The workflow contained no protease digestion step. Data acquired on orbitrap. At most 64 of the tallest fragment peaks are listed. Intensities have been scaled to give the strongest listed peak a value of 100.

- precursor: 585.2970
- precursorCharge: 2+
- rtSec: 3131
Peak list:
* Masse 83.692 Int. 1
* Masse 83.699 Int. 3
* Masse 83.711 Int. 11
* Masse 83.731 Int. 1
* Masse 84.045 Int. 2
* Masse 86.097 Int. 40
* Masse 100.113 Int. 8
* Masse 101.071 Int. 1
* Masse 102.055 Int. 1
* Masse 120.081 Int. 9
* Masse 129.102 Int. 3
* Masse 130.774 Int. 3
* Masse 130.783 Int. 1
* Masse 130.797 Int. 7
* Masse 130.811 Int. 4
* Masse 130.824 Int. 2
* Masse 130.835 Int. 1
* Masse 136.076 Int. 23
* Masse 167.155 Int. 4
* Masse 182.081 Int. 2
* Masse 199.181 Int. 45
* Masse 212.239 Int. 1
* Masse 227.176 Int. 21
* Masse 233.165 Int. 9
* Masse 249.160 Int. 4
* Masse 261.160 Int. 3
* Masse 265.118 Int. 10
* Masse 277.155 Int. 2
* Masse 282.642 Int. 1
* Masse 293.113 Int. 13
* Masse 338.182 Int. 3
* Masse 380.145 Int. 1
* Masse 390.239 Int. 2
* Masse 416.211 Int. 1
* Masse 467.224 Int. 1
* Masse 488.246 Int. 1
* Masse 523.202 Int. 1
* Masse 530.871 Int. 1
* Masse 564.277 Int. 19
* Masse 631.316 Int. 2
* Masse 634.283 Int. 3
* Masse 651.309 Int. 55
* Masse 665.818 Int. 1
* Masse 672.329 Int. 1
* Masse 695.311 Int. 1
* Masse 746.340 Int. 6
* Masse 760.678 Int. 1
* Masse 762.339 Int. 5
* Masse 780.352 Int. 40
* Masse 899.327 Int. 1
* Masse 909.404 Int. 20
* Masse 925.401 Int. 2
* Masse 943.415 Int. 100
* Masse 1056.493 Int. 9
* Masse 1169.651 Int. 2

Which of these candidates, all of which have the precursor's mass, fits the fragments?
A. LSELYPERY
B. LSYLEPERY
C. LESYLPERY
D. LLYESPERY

Answer: D
Totals of matched b and y ions: 6 for A, 6 for B, 6 for C and 11 for D.

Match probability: 99%
Peak identities: {"84.045": "Imm-E-H2O", "86.097": "Imm-L/I", "102.055": "Imm-E", "136.076": "Imm-Y", "182.081": "y1", "199.181": "a2", "227.176": "b2", "249.160": "internal LY-CO", "265.118": "internal YE-CO", "277.155": "internal LY", "282.642": "y4++", "293.113": "internal YE", "338.182": "y2", "380.145": "internal YES", "390.239": "b3", "467.224": "y3", "564.277": "y4", "634.283": "y5-NH3", "651.309": "y5", "762.339": "y6-H2O", "780.352": "y6", "925.401": "y7-H2O", "943.415": "y7", "1056.493": "y8"}